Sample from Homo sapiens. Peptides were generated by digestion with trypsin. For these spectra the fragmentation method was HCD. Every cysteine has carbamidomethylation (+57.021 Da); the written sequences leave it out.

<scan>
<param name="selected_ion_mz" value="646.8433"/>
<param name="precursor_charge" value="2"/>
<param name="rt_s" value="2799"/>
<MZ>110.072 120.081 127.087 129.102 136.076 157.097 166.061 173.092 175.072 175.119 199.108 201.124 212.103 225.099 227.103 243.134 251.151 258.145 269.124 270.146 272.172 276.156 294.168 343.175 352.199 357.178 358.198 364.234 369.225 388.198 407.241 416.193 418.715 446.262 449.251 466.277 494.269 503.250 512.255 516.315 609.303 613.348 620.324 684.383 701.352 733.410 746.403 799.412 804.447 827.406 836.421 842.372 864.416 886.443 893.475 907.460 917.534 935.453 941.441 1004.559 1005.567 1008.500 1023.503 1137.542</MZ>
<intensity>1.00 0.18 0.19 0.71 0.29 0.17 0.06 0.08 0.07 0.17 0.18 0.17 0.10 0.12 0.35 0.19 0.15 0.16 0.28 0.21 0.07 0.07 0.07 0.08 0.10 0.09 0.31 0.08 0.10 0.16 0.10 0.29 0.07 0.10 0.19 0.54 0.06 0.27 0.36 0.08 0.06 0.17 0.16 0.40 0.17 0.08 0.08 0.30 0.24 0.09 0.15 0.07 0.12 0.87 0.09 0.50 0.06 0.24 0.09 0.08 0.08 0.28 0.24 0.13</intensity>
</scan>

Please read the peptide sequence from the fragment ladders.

For precursor m/z 646.8433 and charge 2+: neutral mass 1291.672 Da.

y series, reading in from the C-terminus, initial value water plus a proton (19.018):
y1 175.119: +156.101 = R
y2 272.172: +97.053 = P
y3 369.225: +97.053 = P
y4 466.277: +97.052 = P
y5 613.348: +147.071 = F
y6 684.383: +71.035 = A
y7 799.412: +115.029 = D
y8 886.443: +87.031 = S
y9 1023.503: +137.060 = H
Taking the last y ion from MH+ leaves 269.18 = a gap that fits L/I + R (order open)

Starting from a proton (1.007), the b series reads from the N-terminus:
b? 157.097: +156.090 = a gap that fits R, or G + V (order open)
b? 407.241: +250.144 = a gap that fits H + L/I (order open)
b? 494.269: +87.028 = S
b? 609.303: +115.034 = D
b? 827.406: +218.103 = a gap that fits A + F (order open)

Across the two ladders, b 157.097 to the complement of y 1023.503: 113.09 = L/I

So far the sequence reads <gap 156.090>LHSDAFPPPR, with masses in place of the unread parts. L = Leu or Ile.

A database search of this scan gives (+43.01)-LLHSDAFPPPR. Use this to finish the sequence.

(+43.01)-L weighs 156.090, for the gap of 156.090.
Calculated mass 1291.667 Da; observed 1291.672 Da.

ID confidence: 99%
Fragment matches: Imm-H = 110.072 | Imm-F = 120.081 | a1+ = 129.102 | b1+ = 157.097 | y1+ = 175.119 | internal-HS = 225.099 | internal-LH = 251.151 | y2+ = 272.172 | y3-NH3+ = 352.199 | y3+ = 369.225 | b3+ = 407.241 | y4-NH3+ = 449.251 | y4+ = 466.277 | b4+ = 494.269 | y9-H2O++ = 503.250 | y9++ = 512.255 | b5+ = 609.303 | y5+ = 613.348 | y6+ = 684.383 | y7+ = 799.412 | b7+ = 827.406 | y8+ = 886.443 | y9+ = 1023.503